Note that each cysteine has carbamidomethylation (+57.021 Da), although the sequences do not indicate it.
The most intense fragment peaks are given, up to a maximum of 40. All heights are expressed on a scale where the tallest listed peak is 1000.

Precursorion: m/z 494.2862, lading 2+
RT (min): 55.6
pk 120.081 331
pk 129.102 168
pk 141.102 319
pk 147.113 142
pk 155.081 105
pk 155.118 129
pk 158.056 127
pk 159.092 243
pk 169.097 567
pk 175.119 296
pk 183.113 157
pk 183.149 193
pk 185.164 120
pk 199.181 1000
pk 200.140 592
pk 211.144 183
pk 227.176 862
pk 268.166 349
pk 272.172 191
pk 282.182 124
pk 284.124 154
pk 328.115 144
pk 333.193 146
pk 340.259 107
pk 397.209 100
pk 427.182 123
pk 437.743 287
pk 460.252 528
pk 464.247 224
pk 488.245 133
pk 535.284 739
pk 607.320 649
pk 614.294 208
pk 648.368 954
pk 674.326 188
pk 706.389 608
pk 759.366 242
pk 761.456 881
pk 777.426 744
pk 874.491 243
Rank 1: LPAVFPTSR
Assignment confidence: 99%
Competing matches: nothing close
PTMs: none | Calculated mass: 986.5549 Da | Precursor error: +3.0 ppm | Intensity explained: 32% | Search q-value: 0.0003 | Precursor neutral mass: 986.558 Da | Residues whose order the peaks leave open: P6-S8
Fragment annotation: 175.119 (y1) | 460.252 (y4) | 607.320 (y5) | 706.389 (y6) | 777.426 (y7) | 437.743 (y8^2+) | 211.144 (b2) | 282.182 (b3) | 183.149 (a2) | 268.166 (internal PAV) | 120.081 (Imm-F)

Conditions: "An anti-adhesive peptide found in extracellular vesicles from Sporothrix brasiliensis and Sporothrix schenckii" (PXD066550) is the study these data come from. Sample from Sporothrix sp. The proteins were cleaved with trypsin. These are HCD spectra acquired on Orbitrap Exploris 480.